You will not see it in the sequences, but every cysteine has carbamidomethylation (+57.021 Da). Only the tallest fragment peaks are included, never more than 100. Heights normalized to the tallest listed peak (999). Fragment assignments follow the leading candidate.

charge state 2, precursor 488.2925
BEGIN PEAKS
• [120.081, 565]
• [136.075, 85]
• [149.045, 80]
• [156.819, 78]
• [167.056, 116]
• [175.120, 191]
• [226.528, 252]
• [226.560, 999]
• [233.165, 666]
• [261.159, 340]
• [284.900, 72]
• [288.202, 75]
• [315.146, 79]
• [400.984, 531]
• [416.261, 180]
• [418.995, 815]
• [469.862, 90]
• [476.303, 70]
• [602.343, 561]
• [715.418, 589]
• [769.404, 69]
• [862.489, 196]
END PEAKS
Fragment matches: imm F at 120.081 | y1 at 175.120 | a2 at 233.165 | b2 at 261.159 | y2 at 288.202 | WQ internal at 315.146 | y3 at 416.261 | y4 at 602.343 | y5 at 715.418 | y6 at 862.489
Sequence: LFIWQLR [confident]
Formula: C49H74N12O9 | Intensity explained: 51% | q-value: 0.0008 | Measured neutral mass: 974.570 Da | Residues the ladder does not order: none

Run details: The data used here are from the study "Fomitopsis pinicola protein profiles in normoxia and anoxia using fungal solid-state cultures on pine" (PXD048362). This sample is of Fomitopsis pinicola origin. The proteins underwent trypsin digestion. The mass spectrometer was Orbitrap Exploris 480.